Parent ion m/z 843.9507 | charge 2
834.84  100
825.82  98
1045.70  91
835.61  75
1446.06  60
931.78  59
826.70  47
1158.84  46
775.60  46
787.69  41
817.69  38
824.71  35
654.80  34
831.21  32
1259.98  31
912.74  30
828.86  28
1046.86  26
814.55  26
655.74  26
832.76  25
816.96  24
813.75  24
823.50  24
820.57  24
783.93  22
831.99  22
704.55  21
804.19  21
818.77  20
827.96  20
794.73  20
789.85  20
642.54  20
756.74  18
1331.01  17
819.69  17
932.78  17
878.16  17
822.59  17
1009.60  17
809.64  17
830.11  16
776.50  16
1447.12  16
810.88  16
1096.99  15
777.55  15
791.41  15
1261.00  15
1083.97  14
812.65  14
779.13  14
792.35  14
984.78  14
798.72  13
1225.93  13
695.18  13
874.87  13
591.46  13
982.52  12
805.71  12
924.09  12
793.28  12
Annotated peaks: 591.46 = y5, 642.54 = b6, 704.55 = y6, 756.74 = b7, 775.60 = y7, 776.50 = y7 isotope, 787.69 = y15²⁺, 813.75 = b8, 834.84 = precursor-H2O²⁺, 874.87 = y8, 912.74 = b9, 931.78 = y9, 932.78 = y9 isotope, 1045.70 = y10, 1046.86 = y10 isotope, 1096.99 = b11, 1158.84 = y11, 1225.93 = b12, 1259.98 = y12, 1261.00 = y12 isotope, 1331.01 = y13, 1446.06 = y14, 1447.12 = y14 isotope
Peptide: LKDATLNGVALEGEEK [near certain]
Modifications: none
Calculated mass: 1685.8836 Da
Backbone bonds with an ion: 12 of 15
Species: Selaginella moellendorffii
Order not fixed by the main ion series: G13-K16

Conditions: Species: Selaginella moellendorffii. Recorded for this sample: run type: fraction series; material: green tissue; extract: native protein extract, size exclusion chromatography; fraction: SEC fraction 26. Digestion protease: trypsin. Spectra from Orbitrap Fusion Lumos. Expect fragment mass errors of up to 0.5 m/z.